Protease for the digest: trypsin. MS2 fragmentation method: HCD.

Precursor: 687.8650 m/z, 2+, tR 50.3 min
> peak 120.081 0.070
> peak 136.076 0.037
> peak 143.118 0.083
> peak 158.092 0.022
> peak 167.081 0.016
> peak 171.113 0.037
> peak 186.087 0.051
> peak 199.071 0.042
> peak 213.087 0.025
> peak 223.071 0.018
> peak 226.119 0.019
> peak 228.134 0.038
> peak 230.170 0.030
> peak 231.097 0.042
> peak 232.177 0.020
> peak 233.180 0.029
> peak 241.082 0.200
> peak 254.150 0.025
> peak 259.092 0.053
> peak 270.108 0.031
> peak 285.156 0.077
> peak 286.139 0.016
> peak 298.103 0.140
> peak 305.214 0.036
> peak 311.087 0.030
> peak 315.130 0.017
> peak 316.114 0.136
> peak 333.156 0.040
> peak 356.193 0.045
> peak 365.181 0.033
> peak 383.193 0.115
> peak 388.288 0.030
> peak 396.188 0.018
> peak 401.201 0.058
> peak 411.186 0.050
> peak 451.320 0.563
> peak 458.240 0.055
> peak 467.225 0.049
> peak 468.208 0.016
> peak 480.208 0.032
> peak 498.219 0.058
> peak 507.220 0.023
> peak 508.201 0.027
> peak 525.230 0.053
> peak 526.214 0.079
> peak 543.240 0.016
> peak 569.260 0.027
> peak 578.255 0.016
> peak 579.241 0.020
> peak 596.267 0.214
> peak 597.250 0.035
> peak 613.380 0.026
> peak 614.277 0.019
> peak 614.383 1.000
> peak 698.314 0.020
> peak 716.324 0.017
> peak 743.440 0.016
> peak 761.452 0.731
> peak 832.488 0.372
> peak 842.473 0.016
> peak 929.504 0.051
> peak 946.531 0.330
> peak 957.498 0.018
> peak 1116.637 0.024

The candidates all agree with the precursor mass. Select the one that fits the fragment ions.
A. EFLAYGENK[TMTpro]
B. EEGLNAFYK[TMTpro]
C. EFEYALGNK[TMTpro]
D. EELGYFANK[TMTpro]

B (EEGLNAFYK[TMTpro]).

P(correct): 0.99
What each peak is:
imm(F)	120.08
imm(Y)	136.08
int(GL-CO)	143.12
int(NA-CO)	158.09
int(GL)	171.11
int(NA)	186.09
int(LN)	228.13
a2	231.10
b2-H2O	241.08
b2	259.09
int(GLN)	285.16
b3-H2O	298.10
intact tag	305.21
b3	316.11
int(NAF)	333.16
int(GLNA)	356.19
b4-H2O	411.19
y1	451.32
b5-H2O	525.23
b5-NH3	526.21
b5	543.24
b6-H2O	596.27
b6-NH3	597.25
b6	614.28
y2	614.38
y3-H2O	743.44
y3	761.45
y4	832.49
y5-NH3	929.50
y5	946.53
y7	1116.64